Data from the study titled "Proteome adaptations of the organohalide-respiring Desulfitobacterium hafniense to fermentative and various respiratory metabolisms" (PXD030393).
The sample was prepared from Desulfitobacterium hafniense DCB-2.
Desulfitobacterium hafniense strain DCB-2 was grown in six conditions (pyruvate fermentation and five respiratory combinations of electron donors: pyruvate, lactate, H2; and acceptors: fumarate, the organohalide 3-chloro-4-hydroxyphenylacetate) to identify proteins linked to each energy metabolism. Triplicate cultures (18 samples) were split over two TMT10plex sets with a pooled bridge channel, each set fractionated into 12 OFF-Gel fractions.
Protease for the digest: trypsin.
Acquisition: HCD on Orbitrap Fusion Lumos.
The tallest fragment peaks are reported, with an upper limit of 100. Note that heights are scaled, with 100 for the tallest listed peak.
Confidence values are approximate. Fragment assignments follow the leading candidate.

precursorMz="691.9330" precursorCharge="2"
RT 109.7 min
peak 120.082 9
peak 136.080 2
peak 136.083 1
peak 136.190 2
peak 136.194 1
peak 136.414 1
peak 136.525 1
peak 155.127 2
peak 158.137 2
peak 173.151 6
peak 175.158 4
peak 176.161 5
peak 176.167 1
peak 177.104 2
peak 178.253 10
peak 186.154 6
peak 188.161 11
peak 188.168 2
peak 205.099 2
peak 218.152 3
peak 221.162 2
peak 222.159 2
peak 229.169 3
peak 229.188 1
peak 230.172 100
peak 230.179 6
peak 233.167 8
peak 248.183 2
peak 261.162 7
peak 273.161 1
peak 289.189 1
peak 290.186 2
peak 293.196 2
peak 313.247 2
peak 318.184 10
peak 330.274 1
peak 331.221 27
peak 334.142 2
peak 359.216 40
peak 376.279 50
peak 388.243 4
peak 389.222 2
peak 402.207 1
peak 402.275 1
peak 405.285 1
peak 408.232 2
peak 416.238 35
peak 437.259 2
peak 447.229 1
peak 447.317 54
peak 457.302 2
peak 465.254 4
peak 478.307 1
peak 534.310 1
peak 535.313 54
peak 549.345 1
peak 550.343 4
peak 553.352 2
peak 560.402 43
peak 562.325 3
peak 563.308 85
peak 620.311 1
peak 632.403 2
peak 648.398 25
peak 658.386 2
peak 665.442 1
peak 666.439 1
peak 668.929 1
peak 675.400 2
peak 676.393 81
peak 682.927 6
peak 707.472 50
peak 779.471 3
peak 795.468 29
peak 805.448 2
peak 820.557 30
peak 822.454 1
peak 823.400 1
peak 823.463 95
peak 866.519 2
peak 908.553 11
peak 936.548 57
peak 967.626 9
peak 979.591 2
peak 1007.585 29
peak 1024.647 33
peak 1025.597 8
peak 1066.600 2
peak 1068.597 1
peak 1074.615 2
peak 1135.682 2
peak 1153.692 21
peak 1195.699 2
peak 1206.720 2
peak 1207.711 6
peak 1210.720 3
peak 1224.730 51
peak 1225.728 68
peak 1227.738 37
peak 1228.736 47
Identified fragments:
- 376.279: y1 +K(tmt)
- 447.317: y2 +A
- 560.402: y3 +L
- 707.472: y4 +F
- 820.557: y5 +L
- 967.626: y6 +F
- 1024.647: y7 +G
- 359.216: b1 +(tmt)-E
- 416.238: b2 +G
- 563.308: b3 +F
- 676.393: b4 +L
- 823.463: b5 +F
- 936.548: b6 +L
- 1007.585: b7 +A
- 658.386: b4-H2O
- 805.448: b5-H2O
- 331.221: a1
- 388.243: a2
- 535.313: a3
- 648.398: a4
- 795.468: a5
- 908.553: a6
- 979.591: a7
- 682.927: precursor-H2O^2+
- 177.104: int. GF-CO
- 205.099: int. GF
- 233.167: int. FL-CO
- 261.162: int. FL
- 318.184: int. GFL
- 408.232: int. FLF
- 465.254: int. GFLF
- 120.082: imm F
- 230.172: cleaved tag
Peptide call: (tmt)-EGFLFLAK(tmt)
Probability: 99%
Also possible: nothing close
Mods: a TMT 6/10/11-plex tag on the N-terminus and a TMT 6/10/11-plex tag on K8
Calculated mass: 1381.8375 Da
Intensity explained: 73%
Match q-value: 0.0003
From protein: IMP dehydrogenase (Dhaf_3214, B8G1I1)
Position in protein: 296-303
Taxon: Desulfitobacterium hafniense
Observed mass: 1381.851 Da
Order not fixed by the main ion series: none